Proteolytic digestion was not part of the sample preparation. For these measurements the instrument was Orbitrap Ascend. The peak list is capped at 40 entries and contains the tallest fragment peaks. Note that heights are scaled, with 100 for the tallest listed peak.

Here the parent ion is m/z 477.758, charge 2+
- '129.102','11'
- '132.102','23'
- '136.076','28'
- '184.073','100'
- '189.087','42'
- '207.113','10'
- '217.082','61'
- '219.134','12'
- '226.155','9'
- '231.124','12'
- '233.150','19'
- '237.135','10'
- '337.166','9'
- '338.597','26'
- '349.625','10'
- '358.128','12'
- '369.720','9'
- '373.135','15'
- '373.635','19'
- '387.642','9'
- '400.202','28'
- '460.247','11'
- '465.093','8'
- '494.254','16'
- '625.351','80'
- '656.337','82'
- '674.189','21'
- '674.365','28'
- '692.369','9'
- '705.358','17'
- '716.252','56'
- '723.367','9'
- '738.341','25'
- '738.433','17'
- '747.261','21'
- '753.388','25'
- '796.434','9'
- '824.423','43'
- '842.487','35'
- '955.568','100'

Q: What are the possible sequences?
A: SEIPKHML, high, 99%

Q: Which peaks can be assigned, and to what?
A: [(132.102, "y1"), (400.202, "y3"), (625.351, "y5"), (738.433, "y6"), (369.720, "y6++"), (217.082, "b2"), (692.369, "b6"), (674.365, "b6-H2O"), (189.087, "a2"), (494.254, "int PKHM")]

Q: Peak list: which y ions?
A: y1, y3, y5 and y6.

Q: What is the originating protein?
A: Translin-associated protein X (TSNAX, Q99598), residues 265 to 272.

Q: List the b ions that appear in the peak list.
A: b2 and b6.

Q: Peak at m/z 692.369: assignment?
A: Assignment for m/z 692.369: b6, i.e. the first 6 residues (SEIPKH), charge 1+.